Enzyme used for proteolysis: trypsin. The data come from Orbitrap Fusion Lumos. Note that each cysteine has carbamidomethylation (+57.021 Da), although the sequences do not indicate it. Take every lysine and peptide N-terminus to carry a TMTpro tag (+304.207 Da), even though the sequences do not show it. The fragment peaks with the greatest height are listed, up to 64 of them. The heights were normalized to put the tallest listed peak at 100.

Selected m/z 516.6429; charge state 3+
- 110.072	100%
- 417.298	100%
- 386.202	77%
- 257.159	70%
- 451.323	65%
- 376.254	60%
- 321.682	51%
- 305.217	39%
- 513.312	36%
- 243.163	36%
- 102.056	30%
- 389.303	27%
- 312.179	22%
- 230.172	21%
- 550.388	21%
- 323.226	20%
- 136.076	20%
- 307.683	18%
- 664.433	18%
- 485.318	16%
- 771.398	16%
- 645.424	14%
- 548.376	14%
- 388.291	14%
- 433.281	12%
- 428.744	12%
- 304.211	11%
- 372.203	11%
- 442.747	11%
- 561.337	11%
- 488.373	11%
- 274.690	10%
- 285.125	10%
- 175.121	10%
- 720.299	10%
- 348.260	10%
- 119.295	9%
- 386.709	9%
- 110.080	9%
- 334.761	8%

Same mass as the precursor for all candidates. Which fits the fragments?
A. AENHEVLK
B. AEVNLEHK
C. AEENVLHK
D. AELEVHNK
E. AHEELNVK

E, namely AHEELNVK.

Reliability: high
Peak labels: 102.056 [imm(E)] | 110.072 [imm(H)] | 257.159 [b2++] | 305.217 [intact tag] | 321.682 [b3++] | 348.260 [a1] | 376.254 [b1] | 386.202 [b4++] | 442.747 [b5++] | 451.323 [y1] | 485.318 [a2] | 513.312 [b2] | 550.388 [y2] | 664.433 [y3] | 771.398 [b4]